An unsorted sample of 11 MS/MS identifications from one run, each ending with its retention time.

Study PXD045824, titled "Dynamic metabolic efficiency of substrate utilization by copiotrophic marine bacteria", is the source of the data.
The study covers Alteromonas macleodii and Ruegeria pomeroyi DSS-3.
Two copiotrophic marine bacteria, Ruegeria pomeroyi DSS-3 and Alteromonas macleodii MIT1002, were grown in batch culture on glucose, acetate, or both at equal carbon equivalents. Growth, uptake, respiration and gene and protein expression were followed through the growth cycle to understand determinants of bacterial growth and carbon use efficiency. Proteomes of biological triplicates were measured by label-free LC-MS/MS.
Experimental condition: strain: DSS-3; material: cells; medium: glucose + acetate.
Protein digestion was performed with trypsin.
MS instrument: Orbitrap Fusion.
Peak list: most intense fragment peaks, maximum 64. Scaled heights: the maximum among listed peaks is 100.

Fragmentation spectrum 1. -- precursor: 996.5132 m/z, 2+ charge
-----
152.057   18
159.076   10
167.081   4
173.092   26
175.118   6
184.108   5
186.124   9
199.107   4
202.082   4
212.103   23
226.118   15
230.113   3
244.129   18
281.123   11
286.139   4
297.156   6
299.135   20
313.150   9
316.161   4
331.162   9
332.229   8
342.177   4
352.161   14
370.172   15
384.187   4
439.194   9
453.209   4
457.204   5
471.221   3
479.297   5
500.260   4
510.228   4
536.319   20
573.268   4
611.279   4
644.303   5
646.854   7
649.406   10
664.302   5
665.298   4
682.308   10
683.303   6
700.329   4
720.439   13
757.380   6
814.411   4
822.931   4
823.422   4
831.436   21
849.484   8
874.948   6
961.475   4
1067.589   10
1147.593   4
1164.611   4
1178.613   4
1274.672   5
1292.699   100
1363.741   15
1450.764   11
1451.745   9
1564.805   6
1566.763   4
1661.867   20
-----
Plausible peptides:
1. TAASPNSAPQAFEALGFGKK - 99%
Fragment assignments:
| m/z | ion |
|---|---|
| 159.08 | int. AS |
| 173.09 | b2 |
| 184.11 | int. PN-CO |
| 186.12 | int. GK |
| 202.08 | int. NS |
| 212.10 | int. PN |
| 226.12 | b3-H2O |
| 230.11 | int. AAS |
| 244.13 | b3 |
| 281.12 | int. SPN-H2O |
| 297.16 | int. APQ |
| 299.14 | int. SPN |
| 313.15 | b4-H2O |
| 331.16 | b4 |
| 332.23 | y3 |
| 370.17 | int. ASPN |
| 384.19 | int. SAPQ |
| 479.30 | y4 |
| 536.32 | y5 |
| 573.27 | int. PQAFE |
| 611.28 | b7-H2O |
| 644.30 | int. PQAFEA |
| 646.85 | y12(2+) |
| 649.41 | y6 |
| 683.30 | b8-NH3 |
| 700.33 | b8 |
| 720.44 | y7 |
| 831.44 | y16(2+) |
| 849.48 | y8 |
| 874.95 | y17(2+) |
| 1067.59 | y10 |
| 1178.61 | y11-NH3 |
| 1292.70 | y12 |
| 1363.74 | y13 |
| 1450.76 | y14 |
| 1564.81 | y15 |
| 1661.87 | y16 |
Recorded at 91.7 min

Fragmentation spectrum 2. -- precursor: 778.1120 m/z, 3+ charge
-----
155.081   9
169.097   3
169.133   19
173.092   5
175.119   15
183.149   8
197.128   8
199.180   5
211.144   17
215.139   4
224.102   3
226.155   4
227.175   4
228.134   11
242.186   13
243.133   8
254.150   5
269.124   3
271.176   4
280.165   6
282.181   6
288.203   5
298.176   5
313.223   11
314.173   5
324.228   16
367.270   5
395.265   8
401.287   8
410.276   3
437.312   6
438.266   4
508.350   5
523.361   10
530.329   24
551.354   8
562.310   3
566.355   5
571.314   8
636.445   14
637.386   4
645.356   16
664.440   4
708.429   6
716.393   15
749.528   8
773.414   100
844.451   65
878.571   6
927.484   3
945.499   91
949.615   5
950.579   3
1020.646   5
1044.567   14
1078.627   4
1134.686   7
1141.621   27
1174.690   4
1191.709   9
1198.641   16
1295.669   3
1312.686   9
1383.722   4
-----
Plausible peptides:
1. IKAPLIIEAANGPVTAGADEILR - 99%
Fragment assignments:
| m/z | ion |
|---|---|
| 155.08 | int. GP |
| 169.10 | int. AP |
| 173.09 | int. TA |
| 175.12 | y1 |
| 183.15 | int. PL-CO |
| 197.13 | b4-NH3(2+) |
| 199.18 | int. LI-CO |
| 211.14 | int. PL |
| 215.14 | int. IE-CO |
| 227.18 | int. LI |
| 242.19 | b2 |
| 243.13 | int. IE |
| 254.15 | int. GPV |
| 269.12 | int. NGP |
| 271.18 | y2-NH3 |
| 280.17 | int. PVT-H2O |
| 282.18 | int. APL |
| 288.20 | y2 |
| 298.18 | int. PVT |
| 313.22 | b3 |
| 314.17 | y5-H2O(2+) |
| 324.23 | int. PLI |
| 395.27 | int. APLI |
| 401.29 | y3 |
| 410.28 | b4 |
| 437.31 | int. PLII |
| 523.36 | b5 |
| 530.33 | y4 |
| 562.31 | y11-H2O(2+) |
| 566.36 | int. PLIIE |
| 571.31 | y11(2+) |
| 636.45 | b6 |
| 645.36 | y5 |
| 716.39 | y6 |
| 749.53 | b7 |
| 773.41 | y7 |
| 844.45 | y8 |
| 878.57 | b8 |
| 927.48 | y9-H2O |
| 945.50 | y9 |
| 949.62 | b9 |
| 1020.65 | b10 |
| 1044.57 | y10 |
| 1134.69 | b11 |
| 1141.62 | y11 |
| 1174.69 | b12-NH3 |
| 1191.71 | b12 |
| 1198.64 | y12 |
| 1295.67 | y13-NH3 |
| 1312.69 | y13 |
| 1383.72 | y14 |
Recorded at 115.7 min

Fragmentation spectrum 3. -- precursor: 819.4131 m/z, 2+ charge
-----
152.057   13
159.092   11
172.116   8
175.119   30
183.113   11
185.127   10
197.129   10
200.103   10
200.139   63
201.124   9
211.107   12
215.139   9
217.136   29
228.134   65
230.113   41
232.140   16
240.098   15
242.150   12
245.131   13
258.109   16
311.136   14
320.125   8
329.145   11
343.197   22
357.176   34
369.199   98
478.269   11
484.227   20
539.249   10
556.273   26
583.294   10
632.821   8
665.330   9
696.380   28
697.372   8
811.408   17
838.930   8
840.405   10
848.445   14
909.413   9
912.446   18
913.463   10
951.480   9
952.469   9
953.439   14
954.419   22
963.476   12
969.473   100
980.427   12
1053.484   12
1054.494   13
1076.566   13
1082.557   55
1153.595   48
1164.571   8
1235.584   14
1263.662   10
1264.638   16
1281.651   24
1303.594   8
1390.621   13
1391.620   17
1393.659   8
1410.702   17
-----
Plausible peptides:
1. NLEQALGTDLVDHGR - 99%
Fragment assignments:
| m/z | ion |
|---|---|
| 175.12 | y1 |
| 185.13 | int. AL |
| 200.10 | int. QA |
| 200.14 | a2 |
| 211.11 | b2-NH3 |
| 228.13 | b2 |
| 230.11 | int. EQ-CO |
| 232.14 | y2 |
| 240.10 | int. EQ-H2O |
| 242.15 | int. ALG |
| 258.11 | int. EQ |
| 311.14 | int. EQA-H2O |
| 329.15 | int. EQA |
| 343.20 | int. ALGT |
| 357.18 | b3 |
| 369.20 | y3 |
| 484.23 | y4 |
| 539.25 | b5-NH3 |
| 556.27 | b5 |
| 583.29 | y5 |
| 632.82 | y12-NH3(2+) |
| 696.38 | y6 |
| 811.41 | y7 |
| 912.45 | y8 |
| 969.47 | y9 |
| 1082.56 | y10 |
| 1153.60 | y11 |
| 1264.64 | y12-NH3 |
| 1281.65 | y12 |
| 1393.66 | y13-NH3 |
| 1410.70 | y13 |
Recorded at 89.6 min

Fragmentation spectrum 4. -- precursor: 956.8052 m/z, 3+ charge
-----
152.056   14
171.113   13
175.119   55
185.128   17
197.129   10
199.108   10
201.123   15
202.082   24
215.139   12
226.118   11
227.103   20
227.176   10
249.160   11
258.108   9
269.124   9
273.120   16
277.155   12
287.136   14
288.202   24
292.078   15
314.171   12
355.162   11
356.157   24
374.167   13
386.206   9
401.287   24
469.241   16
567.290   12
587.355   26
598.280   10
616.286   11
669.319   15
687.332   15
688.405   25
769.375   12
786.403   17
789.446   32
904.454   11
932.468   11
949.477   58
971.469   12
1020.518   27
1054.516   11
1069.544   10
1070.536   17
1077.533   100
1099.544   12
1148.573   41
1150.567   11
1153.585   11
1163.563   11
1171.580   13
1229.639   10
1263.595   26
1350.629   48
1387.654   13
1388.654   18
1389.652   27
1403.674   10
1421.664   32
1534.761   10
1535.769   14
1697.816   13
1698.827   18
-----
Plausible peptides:
1. SNATLEAVGGTAVYLASDAGAC[Carbamidomethyl]TTGEIIR - 99%
Fragment assignments:
| m/z | ion |
|---|---|
| 171.11 | int. AV |
| 175.12 | y1 |
| 185.13 | int. LA |
| 197.13 | int. TL-H2O |
| 202.08 | b2 |
| 215.14 | int. TL |
| 227.18 | int. II |
| 249.16 | int. YL-CO |
| 269.12 | int. NAT-H2O |
| 273.12 | b3 |
| 277.16 | int. YL |
| 287.14 | int. NAT |
| 288.20 | y2 |
| 314.17 | int. LEA |
| 356.16 | b4-H2O |
| 374.17 | b4 |
| 401.29 | y3 |
| 469.24 | b5-H2O |
| 587.36 | y5 |
| 598.28 | b6-H2O |
| 616.29 | b6 |
| 669.32 | b7-H2O |
| 687.33 | b7 |
| 688.41 | y6 |
| 769.38 | b8-NH3 |
| 786.40 | b8 |
| 789.45 | y7 |
| 949.48 | y8 |
| 1020.52 | y9 |
| 1054.52 | b12-H2O |
| 1077.53 | y10 |
| 1148.57 | y11 |
| 1153.59 | b13-H2O |
| 1171.58 | b13 |
| 1263.60 | y12 |
| 1350.63 | y13 |
| 1403.67 | y14-H2O |
| 1421.66 | y14 |
| 1534.76 | y15 |
| 1535.77 | y15 iso1 |
| 1697.82 | y16 |
| 1698.83 | y16 iso1 |
Recorded at 123.7 min

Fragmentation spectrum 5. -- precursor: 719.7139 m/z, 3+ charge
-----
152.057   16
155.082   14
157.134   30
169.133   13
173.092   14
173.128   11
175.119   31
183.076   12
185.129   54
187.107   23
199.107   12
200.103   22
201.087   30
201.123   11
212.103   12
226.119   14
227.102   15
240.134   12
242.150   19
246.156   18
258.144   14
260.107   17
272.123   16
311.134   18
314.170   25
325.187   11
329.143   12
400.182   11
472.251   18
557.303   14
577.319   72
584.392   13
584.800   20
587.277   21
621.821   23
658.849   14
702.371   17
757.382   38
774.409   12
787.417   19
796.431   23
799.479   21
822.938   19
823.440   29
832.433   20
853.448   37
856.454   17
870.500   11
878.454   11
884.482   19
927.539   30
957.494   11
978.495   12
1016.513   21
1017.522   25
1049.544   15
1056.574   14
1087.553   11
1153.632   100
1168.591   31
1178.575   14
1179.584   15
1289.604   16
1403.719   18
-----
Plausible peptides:
1. IAEAQAGLSYPEGAGSAIRKPA - 99%
Fragment assignments:
| m/z | ion |
|---|---|
| 157.13 | a2 |
| 173.13 | int. LS-CO |
| 183.08 | int. AE-H2O |
| 185.13 | b2 |
| 187.11 | y2 |
| 199.11 | int. PE-CO |
| 200.10 | int. AQ |
| 201.09 | int. AE |
| 201.12 | int. LS |
| 227.10 | int. PE |
| 240.13 | int. GLS-H2O |
| 242.15 | int. AGL |
| 258.14 | int. GLS |
| 272.12 | int. AEA |
| 311.13 | int. EAQ-H2O |
| 314.17 | b3 |
| 329.14 | int. EAQ |
| 400.18 | int. AEAQ |
| 577.32 | y12(2+) |
| 584.39 | y5 |
| 658.85 | y13(2+) |
| 702.37 | y14(2+) |
| 787.42 | y16(2+) |
| 799.48 | y8 |
| 822.94 | y17(2+) |
| 823.44 | b9-H2O |
| 870.50 | y9 |
| 878.45 | y18-NH3(2+) |
| 927.54 | y10 |
| 978.50 | y20-NH3(2+) |
| 1056.57 | y11 |
| 1153.63 | y12 |
| 1403.72 | y14 |
Probably co-isolated: ATVPNTVGLPDEAR (2+), giving b2 173.09, y1 175.12, y2 246.16, y5 587.28, y7 757.38, y8 856.45, y9 957.49, y11 1168.59
Recorded at 70.1 min

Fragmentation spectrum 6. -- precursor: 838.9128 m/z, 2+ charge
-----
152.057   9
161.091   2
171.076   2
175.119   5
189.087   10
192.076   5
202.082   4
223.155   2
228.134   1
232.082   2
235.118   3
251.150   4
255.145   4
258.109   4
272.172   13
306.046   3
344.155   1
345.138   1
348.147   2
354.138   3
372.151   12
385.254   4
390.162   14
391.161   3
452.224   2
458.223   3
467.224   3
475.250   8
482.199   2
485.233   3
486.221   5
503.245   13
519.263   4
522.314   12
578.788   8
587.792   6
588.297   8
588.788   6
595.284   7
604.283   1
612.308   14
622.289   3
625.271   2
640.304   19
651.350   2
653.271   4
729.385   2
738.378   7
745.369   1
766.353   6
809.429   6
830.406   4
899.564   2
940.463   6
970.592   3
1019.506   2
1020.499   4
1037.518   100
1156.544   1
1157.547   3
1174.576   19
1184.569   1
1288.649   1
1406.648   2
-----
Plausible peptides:
1. STSNIHPMASEHLPR - 99%
Fragment assignments:
| m/z | ion |
|---|---|
| 161.09 | a2 |
| 171.08 | b2-H2O |
| 175.12 | y1 |
| 189.09 | b2 |
| 202.08 | int. SN |
| 223.16 | int. IH-CO |
| 228.13 | int. NI |
| 235.12 | int. HP |
| 251.15 | int. IH |
| 255.15 | y2-NH3 |
| 258.11 | b3-H2O |
| 272.17 | y2 |
| 354.14 | int. SEH |
| 372.15 | b4-H2O |
| 385.25 | y3 |
| 390.16 | b4 |
| 452.22 | int. SNIH |
| 467.22 | int. SEHL |
| 475.25 | a5 |
| 485.23 | b5-H2O |
| 486.22 | b5-NH3 |
| 503.25 | b5 |
| 519.26 | y9(2+) |
| 522.31 | y4 |
| 578.79 | y10-H2O(2+) |
| 587.79 | y10(2+) |
| 588.30 | y10(2+) iso1 |
| 612.31 | a6 |
| 622.29 | b6-H2O |
| 640.30 | b6 |
| 651.35 | y5 |
| 653.27 | int. PMASEH |
| 809.43 | y7 |
| 940.46 | y8 |
| 1019.51 | y9-H2O |
| 1020.50 | y9-NH3 |
| 1037.52 | y9 |
| 1157.55 | y10-NH3 |
| 1174.58 | y10 |
Recorded at 49.3 min

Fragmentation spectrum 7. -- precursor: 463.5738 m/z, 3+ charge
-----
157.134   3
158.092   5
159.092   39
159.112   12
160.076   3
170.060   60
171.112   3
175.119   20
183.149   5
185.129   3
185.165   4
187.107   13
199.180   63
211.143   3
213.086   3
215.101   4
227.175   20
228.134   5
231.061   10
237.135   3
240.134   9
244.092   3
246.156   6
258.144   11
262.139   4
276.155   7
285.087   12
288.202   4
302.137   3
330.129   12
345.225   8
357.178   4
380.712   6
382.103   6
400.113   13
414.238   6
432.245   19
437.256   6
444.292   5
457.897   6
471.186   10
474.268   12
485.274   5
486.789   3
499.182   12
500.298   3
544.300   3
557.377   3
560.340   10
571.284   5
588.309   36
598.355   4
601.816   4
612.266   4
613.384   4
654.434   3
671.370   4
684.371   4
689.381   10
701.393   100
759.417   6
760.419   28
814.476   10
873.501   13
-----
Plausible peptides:
1. WDDVLAEKGVEK - 99%
Fragment assignments:
| m/z | ion |
|---|---|
| 159.09 | W immonium |
| 258.14 | y2-H2O |
| 276.16 | y2 |
| 330.13 | int. DDV |
| 380.71 | y7(2+) |
| 414.24 | y4-H2O |
| 432.25 | y4 |
| 437.26 | y8(2+) |
| 457.90 | prec-NH3(3+) |
| 486.79 | y9(2+) |
| 544.30 | y10(2+) |
| 560.34 | y5 |
| 601.82 | y11(2+) |
| 671.37 | y6-H2O |
| 689.38 | y6 |
| 760.42 | y7 |
| 873.50 | y8 |
Probably co-isolated: LILNEVAR (2+), giving y1 175.12, b2 227.18, y2 246.16, y3 345.23, y4 474.27, y5 588.31, y6 701.39, y7 814.48
Recorded at 67.6 min

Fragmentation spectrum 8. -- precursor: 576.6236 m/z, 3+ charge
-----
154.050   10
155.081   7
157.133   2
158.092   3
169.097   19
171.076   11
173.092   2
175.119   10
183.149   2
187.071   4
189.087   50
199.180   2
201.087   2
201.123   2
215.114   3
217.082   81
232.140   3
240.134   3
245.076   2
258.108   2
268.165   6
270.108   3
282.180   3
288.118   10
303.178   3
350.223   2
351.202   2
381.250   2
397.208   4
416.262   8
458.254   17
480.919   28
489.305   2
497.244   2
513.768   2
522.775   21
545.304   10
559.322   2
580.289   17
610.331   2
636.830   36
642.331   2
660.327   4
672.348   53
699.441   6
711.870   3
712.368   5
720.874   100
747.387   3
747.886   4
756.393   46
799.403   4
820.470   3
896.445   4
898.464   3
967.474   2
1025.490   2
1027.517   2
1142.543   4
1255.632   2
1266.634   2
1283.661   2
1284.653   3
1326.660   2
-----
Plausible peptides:
1. SEAPALDEVRDELAGR - 99%
Fragment assignments:
| m/z | ion |
|---|---|
| 158.09 | y1-NH3 |
| 169.10 | int. AP |
| 173.09 | int. EA-CO |
| 175.12 | y1 |
| 189.09 | a2 |
| 201.09 | int. EA |
| 215.11 | y2-NH3 |
| 217.08 | b2 |
| 232.14 | y2 |
| 240.13 | int. APA |
| 245.08 | int. DE |
| 270.11 | b3-H2O |
| 282.18 | int. PAL |
| 288.12 | b3 |
| 303.18 | y3 |
| 397.21 | int. PALD |
| 416.26 | y4 |
| 458.25 | y8(2+) |
| 480.92 | y13(3+) |
| 513.77 | y9-H2O(2+) |
| 522.78 | y9(2+) |
| 545.30 | y5 |
| 580.29 | y10(2+) |
| 636.83 | y11(2+) |
| 660.33 | y6 |
| 672.35 | y12(2+) |
| 711.87 | y13-H2O(2+) |
| 712.37 | y13-NH3(2+) |
| 720.87 | y13(2+) |
| 747.39 | y14-H2O(2+) |
| 747.89 | y14-NH3(2+) |
| 756.39 | y14(2+) |
| 799.40 | y7-NH3 |
| 1027.52 | y9-NH3 |
| 1142.54 | y10-NH3 |
| 1255.63 | y11-NH3 |
| 1326.66 | y12-NH3 |
Recorded at 93.6 min

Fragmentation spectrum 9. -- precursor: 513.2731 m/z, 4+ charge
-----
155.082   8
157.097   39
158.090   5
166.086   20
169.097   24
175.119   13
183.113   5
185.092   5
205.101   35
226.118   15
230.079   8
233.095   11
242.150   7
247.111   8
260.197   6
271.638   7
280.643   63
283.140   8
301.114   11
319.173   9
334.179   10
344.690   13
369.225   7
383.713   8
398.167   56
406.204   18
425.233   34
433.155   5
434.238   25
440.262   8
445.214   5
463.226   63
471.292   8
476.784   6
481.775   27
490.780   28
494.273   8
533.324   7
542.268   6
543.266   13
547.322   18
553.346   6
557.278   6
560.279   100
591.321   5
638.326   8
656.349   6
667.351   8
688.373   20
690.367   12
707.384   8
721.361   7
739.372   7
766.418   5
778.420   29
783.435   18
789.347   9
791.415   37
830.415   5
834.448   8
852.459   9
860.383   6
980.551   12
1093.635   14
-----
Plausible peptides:
1. KTGATAHVTLIPAGGDPGSGSR - 99%
Fragment assignments:
| m/z | ion |
|---|---|
| 155.08 | int. PG |
| 158.09 | y1-NH3 |
| 169.10 | int. PA |
| 175.12 | y1 |
| 226.12 | int. PAG |
| 230.08 | int. GGD |
| 271.64 | y6-H2O(2+) |
| 280.64 | y6(2+) |
| 283.14 | int. PAGG |
| 301.11 | int. AGGD |
| 319.17 | y3 |
| 334.18 | b7(2+) |
| 383.71 | b8(2+) |
| 398.17 | int. PAGGD |
| 406.20 | y4 |
| 425.23 | b9-H2O(2+) |
| 434.24 | b9(2+) |
| 445.21 | y5-H2O |
| 463.23 | y5 |
| 481.78 | b10-H2O(2+) |
| 490.78 | b10(2+) |
| 542.27 | y6-H2O |
| 547.32 | b11(2+) |
| 560.28 | y6 |
| 667.35 | b7 |
| 766.42 | b8 |
| 789.35 | y9 |
| 860.38 | y10 |
| 980.55 | b10 |
| 1093.64 | b11 |
Recorded at 53.9 min

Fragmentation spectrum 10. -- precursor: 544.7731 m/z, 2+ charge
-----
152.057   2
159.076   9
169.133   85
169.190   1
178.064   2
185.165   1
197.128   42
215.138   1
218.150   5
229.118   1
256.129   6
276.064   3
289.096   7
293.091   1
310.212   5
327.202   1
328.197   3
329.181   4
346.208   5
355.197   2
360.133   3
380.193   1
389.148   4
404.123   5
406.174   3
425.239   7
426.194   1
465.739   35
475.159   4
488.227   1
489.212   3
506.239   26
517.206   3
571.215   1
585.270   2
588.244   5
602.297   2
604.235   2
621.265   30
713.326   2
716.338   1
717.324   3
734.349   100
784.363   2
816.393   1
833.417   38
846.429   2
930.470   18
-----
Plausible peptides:
1. SAPVLDC[Carbamidomethyl]QAK - 99%
Fragment assignments:
| m/z | ion |
|---|---|
| 159.08 | b2 |
| 169.13 | int. PV-CO |
| 197.13 | int. PV |
| 218.15 | y2 |
| 229.12 | int. LD |
| 256.13 | b3 |
| 276.06 | int. DC[Carbamidomethyl] |
| 289.10 | int. C[Carbamidomethyl]Q |
| 310.21 | int. PVL |
| 327.20 | a4 |
| 328.20 | y3-H2O |
| 329.18 | y3-NH3 |
| 346.21 | y3 |
| 355.20 | b4 |
| 360.13 | int. C[Carbamidomethyl]QA |
| 389.15 | int. LDC[Carbamidomethyl] |
| 404.12 | int. DC[Carbamidomethyl]Q |
| 425.24 | int. PVLD |
| 465.74 | y8(2+) |
| 475.16 | int. DC[Carbamidomethyl]QA |
| 488.23 | y4-H2O |
| 489.21 | y4-NH3 |
| 506.24 | y4 |
| 517.21 | int. LDC[Carbamidomethyl]Q |
| 585.27 | int. PVLDC[Carbamidomethyl] |
| 604.24 | y5-NH3 |
| 621.27 | y5 |
| 713.33 | int. PVLDC[Carbamidomethyl]Q |
| 716.34 | y6-H2O |
| 717.32 | y6-NH3 |
| 734.35 | y6 |
| 816.39 | y7-NH3 |
| 833.42 | y7 |
| 930.47 | y8 |
Recorded at 41.0 min

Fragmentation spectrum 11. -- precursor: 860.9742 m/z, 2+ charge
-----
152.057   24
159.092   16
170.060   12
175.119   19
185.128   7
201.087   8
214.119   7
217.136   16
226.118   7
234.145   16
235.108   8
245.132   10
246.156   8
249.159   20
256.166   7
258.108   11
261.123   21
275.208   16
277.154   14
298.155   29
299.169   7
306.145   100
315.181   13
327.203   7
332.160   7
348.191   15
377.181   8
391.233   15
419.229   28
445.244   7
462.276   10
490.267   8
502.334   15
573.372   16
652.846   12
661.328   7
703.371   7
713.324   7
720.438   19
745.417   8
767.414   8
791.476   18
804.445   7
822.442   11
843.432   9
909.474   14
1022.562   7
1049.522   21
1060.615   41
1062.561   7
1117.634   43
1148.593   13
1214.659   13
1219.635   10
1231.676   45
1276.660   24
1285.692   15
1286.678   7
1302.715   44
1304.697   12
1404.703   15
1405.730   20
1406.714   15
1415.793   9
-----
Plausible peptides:
1. AAYLANGPTAAFANIKK - 99%
Fragment assignments:
| m/z | ion |
|---|---|
| 185.13 | int. LA |
| 235.11 | int. AY |
| 249.16 | int. YL-CO |
| 275.21 | y2 |
| 277.15 | int. YL |
| 299.17 | int. LAN |
| 306.15 | b3 |
| 348.19 | int. AYL |
| 391.23 | a4 |
| 419.23 | b4 |
| 490.27 | b5 |
| 502.33 | y4 |
| 573.37 | y5 |
| 661.33 | b7 |
| 720.44 | y6 |
| 791.48 | y7 |
| 1060.62 | y10 |
| 1117.63 | y11 |
| 1214.66 | y12-NH3 |
| 1231.68 | y12 |
| 1285.69 | y13-NH3 |
| 1302.72 | y13 |
| 1415.79 | y14 |
Recorded at 81.3 min